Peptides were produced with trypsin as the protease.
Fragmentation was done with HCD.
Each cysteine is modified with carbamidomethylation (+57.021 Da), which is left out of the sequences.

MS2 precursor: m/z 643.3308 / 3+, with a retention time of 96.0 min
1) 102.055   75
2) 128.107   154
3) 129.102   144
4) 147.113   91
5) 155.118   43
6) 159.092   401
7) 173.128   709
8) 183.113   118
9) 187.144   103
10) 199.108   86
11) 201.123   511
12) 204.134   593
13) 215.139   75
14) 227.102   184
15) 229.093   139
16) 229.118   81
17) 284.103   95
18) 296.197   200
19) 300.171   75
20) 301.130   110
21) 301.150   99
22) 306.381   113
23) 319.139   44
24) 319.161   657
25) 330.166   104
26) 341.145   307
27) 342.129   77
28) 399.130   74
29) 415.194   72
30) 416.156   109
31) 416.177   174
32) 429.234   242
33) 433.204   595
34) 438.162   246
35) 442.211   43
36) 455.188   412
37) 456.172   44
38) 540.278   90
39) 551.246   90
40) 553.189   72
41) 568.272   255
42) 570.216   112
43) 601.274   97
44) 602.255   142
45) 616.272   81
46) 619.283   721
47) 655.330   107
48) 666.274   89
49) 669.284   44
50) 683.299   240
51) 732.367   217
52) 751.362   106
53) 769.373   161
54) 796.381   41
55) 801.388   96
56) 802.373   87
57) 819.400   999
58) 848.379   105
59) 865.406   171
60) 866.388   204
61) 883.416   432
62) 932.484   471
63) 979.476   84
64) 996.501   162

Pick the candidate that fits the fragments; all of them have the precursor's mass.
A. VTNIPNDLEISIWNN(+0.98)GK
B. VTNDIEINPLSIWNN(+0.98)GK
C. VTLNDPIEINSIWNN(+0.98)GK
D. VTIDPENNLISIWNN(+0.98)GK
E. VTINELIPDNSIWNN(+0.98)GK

Best fit: D

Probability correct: 0.99
Annotation:
* 819.400 = y7
* 619.283 = y5
* 173.128 = a2
* 319.161 = y3
* 433.204 = y4
* 204.134 = y2
* 201.123 = b2
* 932.484 = y8
* 883.416 = b8
* 455.188 = PENN internal
* 159.092 = imm W
* 341.145 = PEN internal
* 568.272 = PENNL internal
* 429.234 = b4
* 732.367 = y6
* 866.388 = b8-17
* 296.197 = b3-18
* 227.102 = PE internal
* 416.177 = y4-17
* 865.406 = b8-18
* 996.501 = b9
* 769.373 = b7
* 129.102 = y1-18
* 602.255 = y5-17
* 229.093 = NN internal
* 183.113 = b2-18
* 301.130 = WN internal
* 416.156 = WNN(+0.98) internal
* 655.330 = b6
* 751.362 = b7-18
* 330.166 = TID internal
* 187.144 = TI-28 internal
* 301.150 = y3-18
* 801.388 = y7-18
* 147.113 = y1
* 802.373 = y7-17
* 199.108 = PE-28 internal
* 979.476 = b9-17
* 229.118 = ID internal
* 342.129 = DPE internal
* 102.055 = imm E
* 215.139 = TI internal
* 300.171 = IW internal
* 415.194 = y4-18
* 456.172 = DPEN internal